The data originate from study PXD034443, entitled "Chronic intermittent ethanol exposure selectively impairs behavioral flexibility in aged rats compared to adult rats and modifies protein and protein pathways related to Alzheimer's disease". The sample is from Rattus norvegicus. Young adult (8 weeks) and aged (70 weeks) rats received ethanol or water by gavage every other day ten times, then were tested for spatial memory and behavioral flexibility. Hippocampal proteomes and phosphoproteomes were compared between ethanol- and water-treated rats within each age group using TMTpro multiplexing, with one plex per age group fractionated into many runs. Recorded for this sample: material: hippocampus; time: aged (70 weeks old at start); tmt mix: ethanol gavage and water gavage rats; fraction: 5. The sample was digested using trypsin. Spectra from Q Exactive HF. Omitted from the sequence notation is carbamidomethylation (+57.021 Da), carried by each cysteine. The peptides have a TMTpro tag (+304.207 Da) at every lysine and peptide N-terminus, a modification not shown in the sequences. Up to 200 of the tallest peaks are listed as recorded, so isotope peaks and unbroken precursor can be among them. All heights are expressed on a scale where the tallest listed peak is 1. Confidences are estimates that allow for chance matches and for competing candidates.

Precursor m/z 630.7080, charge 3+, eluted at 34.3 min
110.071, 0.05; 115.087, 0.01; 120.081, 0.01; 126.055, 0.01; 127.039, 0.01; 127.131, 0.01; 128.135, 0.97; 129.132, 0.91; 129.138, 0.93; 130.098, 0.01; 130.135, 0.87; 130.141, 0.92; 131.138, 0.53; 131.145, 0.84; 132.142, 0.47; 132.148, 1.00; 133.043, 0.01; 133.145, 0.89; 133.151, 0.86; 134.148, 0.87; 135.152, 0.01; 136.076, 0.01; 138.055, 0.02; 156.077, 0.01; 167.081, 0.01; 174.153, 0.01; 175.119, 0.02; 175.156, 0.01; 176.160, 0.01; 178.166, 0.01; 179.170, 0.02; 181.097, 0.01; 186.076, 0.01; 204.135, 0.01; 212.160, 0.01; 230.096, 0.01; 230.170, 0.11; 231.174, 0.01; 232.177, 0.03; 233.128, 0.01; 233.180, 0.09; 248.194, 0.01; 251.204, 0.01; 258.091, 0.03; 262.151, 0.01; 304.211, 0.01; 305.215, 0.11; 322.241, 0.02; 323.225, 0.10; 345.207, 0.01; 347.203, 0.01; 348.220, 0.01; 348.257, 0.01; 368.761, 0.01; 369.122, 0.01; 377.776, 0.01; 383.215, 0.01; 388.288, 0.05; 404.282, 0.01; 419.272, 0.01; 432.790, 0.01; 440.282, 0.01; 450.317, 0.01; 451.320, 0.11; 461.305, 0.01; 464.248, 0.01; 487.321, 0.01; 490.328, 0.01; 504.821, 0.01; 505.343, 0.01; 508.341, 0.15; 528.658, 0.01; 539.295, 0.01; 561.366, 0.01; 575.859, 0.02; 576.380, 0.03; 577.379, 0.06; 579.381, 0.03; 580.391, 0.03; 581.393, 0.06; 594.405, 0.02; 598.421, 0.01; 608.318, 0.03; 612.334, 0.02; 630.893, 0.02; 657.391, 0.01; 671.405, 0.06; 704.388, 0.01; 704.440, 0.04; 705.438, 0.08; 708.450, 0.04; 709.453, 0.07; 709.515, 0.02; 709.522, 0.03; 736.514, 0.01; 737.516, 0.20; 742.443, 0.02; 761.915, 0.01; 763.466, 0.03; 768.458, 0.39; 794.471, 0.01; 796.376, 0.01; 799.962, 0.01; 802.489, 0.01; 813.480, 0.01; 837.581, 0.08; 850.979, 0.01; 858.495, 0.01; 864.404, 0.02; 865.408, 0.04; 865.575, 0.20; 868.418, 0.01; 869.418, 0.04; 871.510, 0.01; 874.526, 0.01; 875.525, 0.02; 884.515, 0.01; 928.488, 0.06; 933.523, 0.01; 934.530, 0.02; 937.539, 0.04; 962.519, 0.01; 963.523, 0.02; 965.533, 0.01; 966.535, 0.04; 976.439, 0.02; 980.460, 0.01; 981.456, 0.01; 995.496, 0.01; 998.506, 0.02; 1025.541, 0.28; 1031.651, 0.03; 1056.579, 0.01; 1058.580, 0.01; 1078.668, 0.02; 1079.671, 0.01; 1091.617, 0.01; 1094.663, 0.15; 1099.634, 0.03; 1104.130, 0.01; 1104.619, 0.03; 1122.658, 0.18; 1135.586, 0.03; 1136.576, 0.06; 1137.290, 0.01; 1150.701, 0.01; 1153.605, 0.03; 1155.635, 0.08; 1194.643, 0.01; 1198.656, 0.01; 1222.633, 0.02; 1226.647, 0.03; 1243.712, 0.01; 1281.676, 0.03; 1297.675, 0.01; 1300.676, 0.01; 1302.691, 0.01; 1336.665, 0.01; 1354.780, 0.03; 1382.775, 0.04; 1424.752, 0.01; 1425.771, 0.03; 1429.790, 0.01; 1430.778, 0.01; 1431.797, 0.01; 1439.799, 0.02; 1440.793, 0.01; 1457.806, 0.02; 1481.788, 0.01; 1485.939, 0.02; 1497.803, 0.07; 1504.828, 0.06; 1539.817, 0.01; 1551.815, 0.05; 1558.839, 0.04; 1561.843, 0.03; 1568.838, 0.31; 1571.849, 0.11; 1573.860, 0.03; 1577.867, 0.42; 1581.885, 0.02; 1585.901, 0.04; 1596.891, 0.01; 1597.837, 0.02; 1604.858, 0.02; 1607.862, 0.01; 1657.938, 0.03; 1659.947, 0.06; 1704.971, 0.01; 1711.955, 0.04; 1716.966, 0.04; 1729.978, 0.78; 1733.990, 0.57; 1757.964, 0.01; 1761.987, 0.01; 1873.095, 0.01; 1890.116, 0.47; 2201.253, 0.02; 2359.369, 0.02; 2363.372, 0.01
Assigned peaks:
451.320	y1 +K
508.341	y2 +G
671.405	y3 +Y
768.458	y4 +P
928.488	y5 +C
1025.541	y6 +P
1153.605	y7 +Q
737.516	b1 +K
865.575	b2 +Q
1122.658	b4 +PC
1382.775	b6 +PY
1439.799	b7 +G
490.328	y2-H2O
1136.576	y7-NH3
709.522	a1
837.581	a2
1094.663	a4
1354.780	a6
1890.116	p
133.043	imm C(cam)
136.076	imm Y
305.215	cleaved tag
127.131	reporter
128.135	reporter
129.132	reporter
129.138	reporter
130.135	reporter
130.141	reporter
131.138	reporter
131.145	reporter
132.142	reporter
132.148	reporter
133.145	reporter
133.151	reporter
134.148	reporter
135.152	reporter
1440.793	b7 isotope
Peptide candidates:
1) KQPCPYGK: secure, 99%
PTMs: only the fixed ones; Elemental formula: C67[13C]21H143N15[15N]6O21S; Bond coverage: 7 of 7; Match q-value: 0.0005; Neutral mass: 1889.102 Da; Order not fixed by the main ion series: none
Likely co-fragmented peptide: KPSSAAYQK (3+, m/z 631.39): y2 579.381, y3 742.443, y4 813.480, y5 884.515, y7 1058.580, b5 1079.671, b6 1150.701, y8 1155.635